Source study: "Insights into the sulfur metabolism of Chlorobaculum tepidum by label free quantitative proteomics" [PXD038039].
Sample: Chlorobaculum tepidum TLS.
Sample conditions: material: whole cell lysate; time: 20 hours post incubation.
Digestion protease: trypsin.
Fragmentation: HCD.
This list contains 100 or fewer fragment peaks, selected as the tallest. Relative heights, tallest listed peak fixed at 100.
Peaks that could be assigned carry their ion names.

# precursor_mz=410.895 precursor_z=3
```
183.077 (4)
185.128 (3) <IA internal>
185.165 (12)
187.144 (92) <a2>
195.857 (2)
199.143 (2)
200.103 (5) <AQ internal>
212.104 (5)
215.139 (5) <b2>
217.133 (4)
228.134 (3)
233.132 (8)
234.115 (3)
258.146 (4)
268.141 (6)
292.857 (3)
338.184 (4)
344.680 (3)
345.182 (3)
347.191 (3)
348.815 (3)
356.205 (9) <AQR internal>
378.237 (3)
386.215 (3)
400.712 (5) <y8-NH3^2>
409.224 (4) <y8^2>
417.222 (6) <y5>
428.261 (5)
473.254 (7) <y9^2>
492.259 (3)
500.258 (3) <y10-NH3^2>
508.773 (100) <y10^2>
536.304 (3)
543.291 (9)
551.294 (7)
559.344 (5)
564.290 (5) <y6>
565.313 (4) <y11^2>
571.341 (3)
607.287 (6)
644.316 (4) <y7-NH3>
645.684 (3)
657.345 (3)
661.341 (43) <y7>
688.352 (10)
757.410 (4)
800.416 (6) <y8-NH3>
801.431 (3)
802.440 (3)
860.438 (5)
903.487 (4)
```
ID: TIAQRPFGGAGR
How sure: confident, 99%
Modified residues: none
Intensity explained: 66%
Bond coverage: 7 of 11
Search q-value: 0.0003
Protein match: succinate dehydrogenase (CT2042, Q8KAV9)
Protein positions: 112-123